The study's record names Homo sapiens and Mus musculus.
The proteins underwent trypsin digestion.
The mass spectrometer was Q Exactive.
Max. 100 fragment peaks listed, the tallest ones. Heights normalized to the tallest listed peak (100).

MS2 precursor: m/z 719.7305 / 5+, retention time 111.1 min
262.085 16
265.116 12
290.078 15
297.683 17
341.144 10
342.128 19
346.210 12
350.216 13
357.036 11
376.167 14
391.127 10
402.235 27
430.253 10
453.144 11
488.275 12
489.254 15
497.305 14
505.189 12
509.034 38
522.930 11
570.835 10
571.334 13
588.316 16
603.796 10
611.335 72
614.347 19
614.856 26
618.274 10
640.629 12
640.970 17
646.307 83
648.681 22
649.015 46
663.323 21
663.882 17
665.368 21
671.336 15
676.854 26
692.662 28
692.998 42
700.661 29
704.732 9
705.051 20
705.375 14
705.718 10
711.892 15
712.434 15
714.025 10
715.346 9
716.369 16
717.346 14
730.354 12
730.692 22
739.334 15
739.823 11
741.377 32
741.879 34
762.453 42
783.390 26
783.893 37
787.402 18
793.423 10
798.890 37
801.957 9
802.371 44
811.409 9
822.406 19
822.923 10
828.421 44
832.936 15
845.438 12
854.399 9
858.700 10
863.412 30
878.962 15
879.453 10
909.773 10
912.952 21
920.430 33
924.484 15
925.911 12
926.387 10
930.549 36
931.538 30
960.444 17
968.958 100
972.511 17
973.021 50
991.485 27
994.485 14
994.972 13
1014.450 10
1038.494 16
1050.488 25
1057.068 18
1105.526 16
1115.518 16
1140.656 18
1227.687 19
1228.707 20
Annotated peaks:
  341.14 internal-PNE
  350.22 b3
  391.13 internal-TC(cam)E
  453.14 internal-C(cam)EY
  603.80 b10++
  611.34 y10++
  646.31 y16+++
  665.37 b6
  676.85 y11++
  700.66 y17+++
  739.82 b12-NH3++
  741.38 y12++
  741.88 y12++ isotope
  798.89 y13++
  828.42 b7
  854.40 y14-H2O++
  863.41 y14++
  920.43 y15++
  960.44 y16-NH3++
  968.96 y16++
  991.49 b8
  1050.49 y17++
  1105.53 b9
Best hit: IVHSLDYYNTC(cam)EYPNEDEMPNRC(cam)GIIHVR (0.99)
PTMs: carbamidomethylation on C11 and carbamidomethylation on C23; Monoisotopic mass: 3593.6126 Da; Error: +1.0 ppm; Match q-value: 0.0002; Measured neutral mass: 3593.616 Da